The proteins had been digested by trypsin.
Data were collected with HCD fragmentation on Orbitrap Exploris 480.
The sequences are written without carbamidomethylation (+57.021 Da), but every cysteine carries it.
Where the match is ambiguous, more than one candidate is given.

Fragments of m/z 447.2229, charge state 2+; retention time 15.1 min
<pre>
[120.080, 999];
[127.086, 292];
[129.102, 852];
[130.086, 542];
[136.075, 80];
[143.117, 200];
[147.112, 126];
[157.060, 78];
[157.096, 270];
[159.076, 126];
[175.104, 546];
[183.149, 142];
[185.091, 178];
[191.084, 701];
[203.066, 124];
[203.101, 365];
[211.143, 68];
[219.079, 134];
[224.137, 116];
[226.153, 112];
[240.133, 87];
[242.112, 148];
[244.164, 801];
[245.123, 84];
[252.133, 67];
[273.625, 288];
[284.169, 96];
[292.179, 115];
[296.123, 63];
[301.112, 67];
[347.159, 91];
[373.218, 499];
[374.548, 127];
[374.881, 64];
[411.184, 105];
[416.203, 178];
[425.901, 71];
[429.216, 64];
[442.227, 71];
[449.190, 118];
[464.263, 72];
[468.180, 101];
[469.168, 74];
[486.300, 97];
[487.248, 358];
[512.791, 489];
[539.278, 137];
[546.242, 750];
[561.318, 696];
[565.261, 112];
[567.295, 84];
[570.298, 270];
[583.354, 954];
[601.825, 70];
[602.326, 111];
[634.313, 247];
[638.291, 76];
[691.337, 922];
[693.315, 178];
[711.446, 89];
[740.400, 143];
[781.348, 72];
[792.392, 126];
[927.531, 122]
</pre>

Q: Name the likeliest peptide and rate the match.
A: TTGFGGEPK - confident, 99%

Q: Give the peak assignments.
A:
F immonium: 120.080
y7: 691.337
y1-18: 129.102
y2: 244.164
a2: 175.104
y1-17: 130.086
b2: 203.101
y5: 487.248
y6: 634.313
b2-18: 185.091
b3-18: 242.112
y1: 147.112
y2-18: 226.153

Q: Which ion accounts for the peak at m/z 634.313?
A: Peak at m/z 634.313, assigned y6: the last 6 residues (FGGEPK), charge 1+.

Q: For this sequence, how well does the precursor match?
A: The calculated m/z equals 447.2218; accordingly, the error equals +2.5 ppm.